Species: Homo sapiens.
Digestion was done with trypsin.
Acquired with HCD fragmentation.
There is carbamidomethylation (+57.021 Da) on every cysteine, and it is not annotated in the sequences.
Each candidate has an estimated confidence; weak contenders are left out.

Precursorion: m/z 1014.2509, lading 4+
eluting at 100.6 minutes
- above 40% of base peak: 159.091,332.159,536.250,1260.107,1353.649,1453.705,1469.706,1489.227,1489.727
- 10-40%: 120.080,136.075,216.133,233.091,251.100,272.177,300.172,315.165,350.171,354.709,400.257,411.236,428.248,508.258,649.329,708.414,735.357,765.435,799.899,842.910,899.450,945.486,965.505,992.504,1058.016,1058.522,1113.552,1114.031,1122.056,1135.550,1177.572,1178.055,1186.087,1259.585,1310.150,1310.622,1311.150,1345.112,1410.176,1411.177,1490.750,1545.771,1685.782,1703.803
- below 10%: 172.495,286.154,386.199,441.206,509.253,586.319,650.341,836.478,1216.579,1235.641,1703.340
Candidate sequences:
1. YSVWIGGSILASLSTFQQMWISKPEYDEAGPSIVHR with an M+1 precursor	good
Formula: C186H278N46O54S | Monoisotopic mass: 4052.0142 Da | Protein match: Actin, gamma-enteric smooth muscle (ACTG2, P63267) | Precursor neutral mass: 4052.974 Da (M+1 peak) | Order taken from the database: Y1-S2, G6-I9, T15-F16, S22-K23, P24-D27, P31-R36
Peak assignments: y26(2+) isotope (1489.727) | y23(2+) (1353.649) | y25(2+) (1453.705) | y13 (1469.706) | b3-H2O (332.159) | y26(2+) (1489.227) | b4 (536.250) | imm W (159.091) | y27(2+) (1545.771) | y17(2+) (992.504) | y18(2+) isotope (1058.522) | y15(2+) (842.910) | y24(2+) (1410.176) | y18(2+) (1058.016) | y19(2+) (1122.056) | int. IGGS (315.165) | b5 (649.329) | imm Y (136.075) | y16(2+) (899.450) | y13(2+) (735.357) | int. WI-CO (272.177) | y20(2+) (1186.087) | b2 (251.100) | y22(2+) (1310.150) | b3 (350.171) | y7 (765.435) | y20-NH3(2+) (1177.572) | y6 (708.414) | y9 (965.505) | int. WI (300.172) | b2-H2O (233.091) | y19-NH3(2+) (1113.552) | b9-H2O (945.486) | imm F (120.080) | int. SK (216.133) | y31(3+) (1135.550) | y6(2+) (354.709) | y8 (836.478) | int. VW (286.154)